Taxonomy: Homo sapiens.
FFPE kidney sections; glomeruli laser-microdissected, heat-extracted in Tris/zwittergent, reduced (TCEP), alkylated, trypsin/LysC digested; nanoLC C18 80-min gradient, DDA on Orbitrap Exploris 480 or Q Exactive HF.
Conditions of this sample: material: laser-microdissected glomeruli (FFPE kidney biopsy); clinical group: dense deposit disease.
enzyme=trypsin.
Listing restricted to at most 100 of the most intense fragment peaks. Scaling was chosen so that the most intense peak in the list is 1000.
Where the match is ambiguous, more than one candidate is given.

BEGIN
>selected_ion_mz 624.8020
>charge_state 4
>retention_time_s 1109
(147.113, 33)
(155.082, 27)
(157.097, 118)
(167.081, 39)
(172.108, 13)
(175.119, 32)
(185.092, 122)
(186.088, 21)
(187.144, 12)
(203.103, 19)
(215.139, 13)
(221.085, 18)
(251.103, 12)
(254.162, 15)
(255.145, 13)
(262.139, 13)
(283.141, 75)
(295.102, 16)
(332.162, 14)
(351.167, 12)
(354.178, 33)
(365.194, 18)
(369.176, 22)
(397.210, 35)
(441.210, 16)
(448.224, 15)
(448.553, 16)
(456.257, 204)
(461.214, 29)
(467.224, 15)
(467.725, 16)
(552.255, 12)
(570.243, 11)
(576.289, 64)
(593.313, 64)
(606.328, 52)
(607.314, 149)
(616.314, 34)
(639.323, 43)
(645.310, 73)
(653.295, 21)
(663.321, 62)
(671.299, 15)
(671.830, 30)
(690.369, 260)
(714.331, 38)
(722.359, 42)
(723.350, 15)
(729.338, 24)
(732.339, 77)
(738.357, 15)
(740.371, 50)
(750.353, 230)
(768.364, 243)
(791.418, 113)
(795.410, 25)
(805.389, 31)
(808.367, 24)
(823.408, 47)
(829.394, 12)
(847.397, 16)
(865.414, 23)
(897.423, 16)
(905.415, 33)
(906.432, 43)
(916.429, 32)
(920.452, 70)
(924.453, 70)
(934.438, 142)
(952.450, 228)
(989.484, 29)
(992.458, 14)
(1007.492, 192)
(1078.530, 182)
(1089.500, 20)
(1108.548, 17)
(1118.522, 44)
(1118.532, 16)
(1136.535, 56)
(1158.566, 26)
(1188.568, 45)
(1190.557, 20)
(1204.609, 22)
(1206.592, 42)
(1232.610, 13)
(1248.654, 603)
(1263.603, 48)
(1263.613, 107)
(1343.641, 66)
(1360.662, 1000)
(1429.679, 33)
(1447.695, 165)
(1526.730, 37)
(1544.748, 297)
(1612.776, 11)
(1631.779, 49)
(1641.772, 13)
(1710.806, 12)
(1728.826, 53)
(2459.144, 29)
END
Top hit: EPRPNSSPSPSPGQASETPHPRPS
Assignment confidence: 99%
Formula: C104H162N34O38 | Calculated mass: 2495.1789 Da | Share of listed intensity explained: 68% | Cleavages seen: 15 of 23 | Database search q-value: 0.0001 | From protein: Sulfotransferase 2B1 (SULT2B1, O00204) | Protein positions: 342-365 | Order taken from the database: E1-S7, P21-R22, P23-S24
Peak labels: {"y2": 203.103, "y4": 456.257, "y5": 593.313, "y6": 690.369, "y7": 791.418, "y8": 920.452, "y9": 1007.492, "y10": 1078.530, "y11": 1206.592, "y12": 1263.603, "y13": 1360.662, "y14": 1447.695, "y15": 1544.748, "y16": 1631.779, "y17": 1728.826, "b7": 768.364, "b8": 865.414, "b9": 952.450, "b11": 1136.535, "y2-H2O": 185.092, "y9-H2O": 989.484, "y11-H2O": 1188.568, "y13-NH3": 1343.641, "y13-H2O++": 671.830, "y14-H2O": 1429.679, "y15-H2O": 1526.730, "b3-H2O": 365.194, "b5-H2O": 576.289, "b6-H2O": 663.321, "b6-H2O++": 332.162, "b7-H2O": 750.353, "b9-H2O": 934.438, "b9-H2O++": 467.725, "b11-H2O": 1118.522, "a7": 740.371, "a9": 924.453, "int(PG)": 155.082, "int(GQ)": 186.088, "int(PR)": 254.162, "int(PGQ)": 283.141, "int(PGQA)": 354.178, "int(SPSP)": 369.176, "int(PGQAS)": 441.210, "int(PSPGQ)": 467.224, "int(PRPNSS)": 639.323}